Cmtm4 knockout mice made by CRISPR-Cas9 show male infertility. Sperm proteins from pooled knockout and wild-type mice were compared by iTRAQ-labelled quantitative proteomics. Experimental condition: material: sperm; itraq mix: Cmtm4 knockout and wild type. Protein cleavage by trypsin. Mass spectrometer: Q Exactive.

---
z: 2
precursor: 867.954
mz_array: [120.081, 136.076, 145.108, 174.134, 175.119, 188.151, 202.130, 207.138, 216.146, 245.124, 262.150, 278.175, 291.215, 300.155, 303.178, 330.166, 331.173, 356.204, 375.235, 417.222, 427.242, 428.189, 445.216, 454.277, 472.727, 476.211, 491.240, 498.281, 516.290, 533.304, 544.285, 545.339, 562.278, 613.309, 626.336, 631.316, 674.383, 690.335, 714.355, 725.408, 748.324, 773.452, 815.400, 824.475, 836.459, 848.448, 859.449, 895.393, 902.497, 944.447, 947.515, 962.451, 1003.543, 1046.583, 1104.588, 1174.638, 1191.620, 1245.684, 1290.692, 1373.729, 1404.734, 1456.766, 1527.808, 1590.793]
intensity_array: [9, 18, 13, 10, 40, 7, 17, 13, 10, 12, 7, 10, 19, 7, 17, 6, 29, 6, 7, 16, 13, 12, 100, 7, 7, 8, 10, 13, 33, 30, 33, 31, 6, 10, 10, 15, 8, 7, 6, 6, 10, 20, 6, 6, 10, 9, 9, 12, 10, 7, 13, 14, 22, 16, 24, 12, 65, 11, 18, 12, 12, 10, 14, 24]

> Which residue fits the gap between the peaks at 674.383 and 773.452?
The gap is 99.069, which matches valine (V), residue mass 99.068.

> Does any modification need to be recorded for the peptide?
Yes: an iTRAQ 4-plex tag on the N-terminus.

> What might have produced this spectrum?
1. (+144.10)-GENVSTTEVEAVLSR (confidence 99%)

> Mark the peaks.
tag ion (145.11); a1 (174.13); y1 (175.12); b1 (202.13); y2-NH3 (245.12); y2 (262.15); internal VEA (300.16); a2 (303.18); internal TEV (330.17); b2 (331.17); y3 (375.24); a3 (417.22); b3-NH3 (428.19); b3 (445.22); a4 (516.29); b4 (544.29); y5 (545.34); b5-H2O (613.31); b5 (631.32); y6 (674.38); b6-H2O (714.36); y7 (773.45); b7-H2O (815.40); y8 (902.50); b8-H2O (944.45); b8 (962.45); y9 (1003.54); y10 (1104.59); y11 (1191.62); y12 (1290.69); y13 (1404.73)

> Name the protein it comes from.
Long-chain fatty acid transport protein 1 (Slc27a1, Q60714), residues 516 to 530.